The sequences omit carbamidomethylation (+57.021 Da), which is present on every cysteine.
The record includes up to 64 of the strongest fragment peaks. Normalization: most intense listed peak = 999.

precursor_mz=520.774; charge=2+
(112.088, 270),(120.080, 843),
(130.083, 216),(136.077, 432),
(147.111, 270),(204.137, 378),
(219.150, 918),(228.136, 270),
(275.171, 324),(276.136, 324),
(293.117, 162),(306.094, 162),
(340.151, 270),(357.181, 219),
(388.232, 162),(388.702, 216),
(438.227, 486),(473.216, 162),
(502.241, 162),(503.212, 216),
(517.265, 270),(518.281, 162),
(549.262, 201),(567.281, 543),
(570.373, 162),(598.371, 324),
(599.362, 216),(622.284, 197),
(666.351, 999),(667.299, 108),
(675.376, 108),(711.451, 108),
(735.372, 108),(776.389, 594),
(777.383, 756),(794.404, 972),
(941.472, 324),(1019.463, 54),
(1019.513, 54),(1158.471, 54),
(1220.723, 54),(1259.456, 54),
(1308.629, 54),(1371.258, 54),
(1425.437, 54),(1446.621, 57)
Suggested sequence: VFQVEYAGK (confidence 99%)
Chemical formula: C49H73N11O14
Explained intensity: 68%
Cleavages seen: 8 of 8
Annotation: 120.080 = immonium F; 136.077 = immonium Y; 147.111 = y(1); 204.137 = y(2); 219.150 = a(2); 228.136 = internal QV; 275.171 = y(3); 276.136 = internal FQ; 388.702 = y(7)-18(2+); 438.227 = y(4); 549.262 = y(5)-18; 567.281 = y(5); 666.351 = y(6); 776.389 = y(7)-18; 777.383 = y(7)-17; 794.404 = y(7); 941.472 = y(8)

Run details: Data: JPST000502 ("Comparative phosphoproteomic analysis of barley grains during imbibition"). Conditions of this sample: organism: Hordeum vulgare; strain: Golden Promise; material: embryo; extract: phosphopeptide enrichment (HAMMOC, titania). Proteins were subjected to digestion with trypsin. Source instrument: TripleTOF 5600.